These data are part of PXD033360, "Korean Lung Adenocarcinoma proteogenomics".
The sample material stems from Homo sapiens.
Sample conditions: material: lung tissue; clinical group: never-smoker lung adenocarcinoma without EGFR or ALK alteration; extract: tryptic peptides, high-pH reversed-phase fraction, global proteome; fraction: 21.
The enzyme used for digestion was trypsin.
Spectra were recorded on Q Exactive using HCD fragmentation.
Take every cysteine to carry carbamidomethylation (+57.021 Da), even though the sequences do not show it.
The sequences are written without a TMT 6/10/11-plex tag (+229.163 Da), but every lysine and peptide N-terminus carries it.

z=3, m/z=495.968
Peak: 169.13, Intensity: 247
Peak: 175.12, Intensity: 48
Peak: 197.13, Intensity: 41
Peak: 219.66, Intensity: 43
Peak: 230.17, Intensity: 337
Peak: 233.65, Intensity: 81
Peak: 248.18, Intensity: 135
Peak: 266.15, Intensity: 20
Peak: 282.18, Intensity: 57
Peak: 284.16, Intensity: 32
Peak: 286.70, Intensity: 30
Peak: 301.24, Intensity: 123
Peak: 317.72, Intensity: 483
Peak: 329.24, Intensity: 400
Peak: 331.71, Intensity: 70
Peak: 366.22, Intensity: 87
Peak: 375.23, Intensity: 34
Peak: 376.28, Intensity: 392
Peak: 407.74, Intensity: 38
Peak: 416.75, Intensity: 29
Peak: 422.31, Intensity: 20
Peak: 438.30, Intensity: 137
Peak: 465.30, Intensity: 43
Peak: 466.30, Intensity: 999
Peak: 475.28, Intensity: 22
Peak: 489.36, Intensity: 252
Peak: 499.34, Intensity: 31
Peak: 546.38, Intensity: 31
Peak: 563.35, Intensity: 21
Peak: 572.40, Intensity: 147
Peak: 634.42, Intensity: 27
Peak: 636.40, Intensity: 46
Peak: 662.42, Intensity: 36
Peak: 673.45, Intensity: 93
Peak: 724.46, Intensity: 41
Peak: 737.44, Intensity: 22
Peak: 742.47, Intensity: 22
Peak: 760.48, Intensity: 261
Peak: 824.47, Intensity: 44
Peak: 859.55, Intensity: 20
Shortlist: {"VHPVSTM[+15.9949]IK": 0.99}
Modifications: oxidation on M7
Bonds covered: 8 of 8
Protein match: L-lactate dehydrogenase A chain (LDHA, P00338)
Location: 270-278
Residues whose order the peaks leave open: none
Fragment ions: {"int PV-CO": 169.13, "int PV": 197.13, "cleaved tag": 230.17, "b2^2": 233.65, "int PVS-H2O": 266.15, "b3^2": 282.18, "int PVS": 284.16, "a1": 301.24, "b1": 329.24, "b4^2": 331.71, "b5-H2O^2": 366.22, "b5^2": 375.23, "y1": 376.28, "b6-H2O^2": 416.75, "a2": 438.30, "b2": 466.30, "y2": 489.36, "b3": 563.35, "y3-CH4SO": 572.40, "a4": 634.42, "y3": 636.40, "b4": 662.42, "y4-CH4SO": 673.45, "y4": 737.44, "y5-CH4SO": 760.48, "y5": 824.47, "y6-CH4SO": 859.55}